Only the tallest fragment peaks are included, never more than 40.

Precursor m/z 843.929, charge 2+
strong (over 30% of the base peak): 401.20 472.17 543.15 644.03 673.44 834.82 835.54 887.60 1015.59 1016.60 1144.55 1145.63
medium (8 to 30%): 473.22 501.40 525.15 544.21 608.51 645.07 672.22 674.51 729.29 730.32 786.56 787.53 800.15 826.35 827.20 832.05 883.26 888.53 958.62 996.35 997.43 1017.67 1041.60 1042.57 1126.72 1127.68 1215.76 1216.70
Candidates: {"[Gln->pyro-Glu]-QSSDAAEGATLGDLLKK": "very strong, 99%"}
Modifications: cyclisation to pyroglutamate on the N-terminus | Elemental formula: C71H119N19O28 | Calculated mass: 1685.8472 Da | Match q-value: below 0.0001 | Neutral mass: 1685.843 Da | Order taken from the database: Q1-D4, G12-D13, L14-K17
Interpreted peaks: b4 401.20, b5 472.17, b5 M+1 473.22, y4 501.40, b6-H2O 525.15, b6 543.15, b6 M+1 544.21, y12++ 608.51, y13++ 644.03, b7 672.22, y6 673.44, y6 M+1 674.51, b8 729.29, b8 M+1 730.32, y7 786.56, y7 M+1 787.53, p-H2O++ 834.82, b10-H2O 883.26, y8 887.60, y8 M+1 888.53, y9 958.62, b11-H2O 996.35, y10 1015.59, y10 M+1 1016.60, y11-H2O 1126.72, y11 1144.55, y11 M+1 1145.63, y12 1215.76, y12 M+1 1216.70

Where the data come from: The study's record names Bathymodiolus thermophilus and Bathymodiolus azoricus. Sample conditions: material: gill tissue. Digest: trypsin. Low-resolution MS/MS; allow 0.5 m/z on fragment masses.